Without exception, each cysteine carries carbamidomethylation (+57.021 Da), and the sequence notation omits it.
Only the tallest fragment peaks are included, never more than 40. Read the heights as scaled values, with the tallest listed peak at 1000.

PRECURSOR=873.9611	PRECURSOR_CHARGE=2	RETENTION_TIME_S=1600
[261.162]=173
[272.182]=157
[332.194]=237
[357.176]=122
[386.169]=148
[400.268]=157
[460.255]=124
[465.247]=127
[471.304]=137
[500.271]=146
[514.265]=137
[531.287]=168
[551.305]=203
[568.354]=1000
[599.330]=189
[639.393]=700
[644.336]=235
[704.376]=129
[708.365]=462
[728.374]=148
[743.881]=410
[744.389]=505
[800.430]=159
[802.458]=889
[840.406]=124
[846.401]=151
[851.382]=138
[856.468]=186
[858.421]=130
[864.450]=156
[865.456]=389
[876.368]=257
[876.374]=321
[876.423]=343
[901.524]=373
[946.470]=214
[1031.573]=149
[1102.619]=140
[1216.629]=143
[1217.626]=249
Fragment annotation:
b2 261.16
b3 332.19
int AQAD 386.17
y3 400.27
b4 460.26
y4 471.30
b5-NH3 514.27
b5 531.29
y10^2 551.31
y5 568.35
y6 639.39
y12^2 644.34
y13^2 708.37
y14^2 743.88
y14^2 iso1 744.39
y15^2 800.43
y7 802.46
b8 846.40
precursor-NH3^2 865.46
y8 901.52
y11 1216.63
Putative IDs:
- FLAQADAEVYAPAKPR, secure, 99%
PTMs: none
Mass error: -1.4 ppm
Intensity explained: 67%
Bond coverage: 12 of 15
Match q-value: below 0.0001

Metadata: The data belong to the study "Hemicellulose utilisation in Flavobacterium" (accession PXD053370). The sample under study is from Flavobacterium sp. F52. Experimental condition: strain: DSM2064 (UW101); material: whole cells; medium: minimal A medium with xyloglucan. Proteins were digested with trypsin. The mass spectrometer used for acquisition was Orbitrap Fusion.